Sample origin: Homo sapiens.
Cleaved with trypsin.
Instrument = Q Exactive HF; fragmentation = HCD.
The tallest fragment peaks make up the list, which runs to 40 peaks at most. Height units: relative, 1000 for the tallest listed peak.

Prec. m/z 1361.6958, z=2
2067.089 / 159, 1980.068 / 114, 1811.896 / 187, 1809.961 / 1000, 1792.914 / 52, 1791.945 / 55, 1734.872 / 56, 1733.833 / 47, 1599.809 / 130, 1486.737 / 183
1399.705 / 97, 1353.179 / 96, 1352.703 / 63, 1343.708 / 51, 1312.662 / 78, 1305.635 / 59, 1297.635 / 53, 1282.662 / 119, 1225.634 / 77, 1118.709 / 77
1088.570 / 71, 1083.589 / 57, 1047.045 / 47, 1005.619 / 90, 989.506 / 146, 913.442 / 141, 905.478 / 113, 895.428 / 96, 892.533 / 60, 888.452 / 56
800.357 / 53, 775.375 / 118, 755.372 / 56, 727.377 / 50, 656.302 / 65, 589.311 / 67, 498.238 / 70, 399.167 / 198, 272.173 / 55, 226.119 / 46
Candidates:
#1 ASPWDVSGLPILSSSHVTLGEWVER (confidence 99%)
Elemental formula: C123H188N32O38; Precursor error: +0.3 ppm; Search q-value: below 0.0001; From protein: Midasin (MDN1, Q9NU22); Residues: 3080-3104; Organism: Homo sapiens
Fragment ions: y4 at 589.31; y6 +GE at 775.38; y7 +L at 888.45; y8 +T at 989.51; y9 +V at 1088.57; y10 +H at 1225.63; y11 +S at 1312.66; y12 +S at 1399.71; y13 +S at 1486.74; y14 +L at 1599.81; y16 +PI at 1809.96; y16(2+) at 905.48; y18 +GL at 1980.07; y19 +S at 2067.09; y20(2+) +V at 1083.59; y23(2+) +PWD at 1282.66; b6 at 656.30; b8 +SG at 800.36; b9 +L at 913.44; y16-H2O at 1791.95; y16-NH3 at 1792.91; b9-H2O at 895.43; precursor-H2O(2+) at 1352.70; precursor-NH3(2+) at 1353.18; int PWD at 399.17; int PWDV at 498.24